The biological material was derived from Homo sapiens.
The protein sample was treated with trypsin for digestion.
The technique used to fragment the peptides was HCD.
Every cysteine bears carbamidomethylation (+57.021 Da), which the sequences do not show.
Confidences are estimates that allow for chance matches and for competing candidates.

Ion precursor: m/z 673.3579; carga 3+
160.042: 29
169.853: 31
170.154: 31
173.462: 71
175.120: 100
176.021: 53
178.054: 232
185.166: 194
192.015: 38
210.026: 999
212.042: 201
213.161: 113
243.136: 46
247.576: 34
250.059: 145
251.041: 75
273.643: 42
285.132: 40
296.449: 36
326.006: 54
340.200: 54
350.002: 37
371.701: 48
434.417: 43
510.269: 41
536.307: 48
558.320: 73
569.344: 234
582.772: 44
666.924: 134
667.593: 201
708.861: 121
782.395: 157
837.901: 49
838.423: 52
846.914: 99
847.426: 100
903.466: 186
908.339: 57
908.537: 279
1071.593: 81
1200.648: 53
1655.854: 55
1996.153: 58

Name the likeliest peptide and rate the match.
LVIEFSEEYPNKPPTVR, 99%

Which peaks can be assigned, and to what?
ion	m/z
y1+	175.120
y5+	569.344
y8+	908.537
y9+	1071.593
y9++	536.307
y10+	1200.648
y12++	708.861
y13++	782.395
y14++	846.914
y15++	903.466
b2+	213.161
y14-H2O++	837.901
y14-NH3++	838.423
a2+	185.166
internal-PNK	340.200

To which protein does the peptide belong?
Ubiquitin-conjugating enzyme E2 B (UBE2B, P63146), residues 55 to 71.

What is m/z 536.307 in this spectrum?
m/z 536.307 represents y9++, namely the last 9 residues (YPNKPPTVR), charge 2+.

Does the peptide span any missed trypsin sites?
None were missed.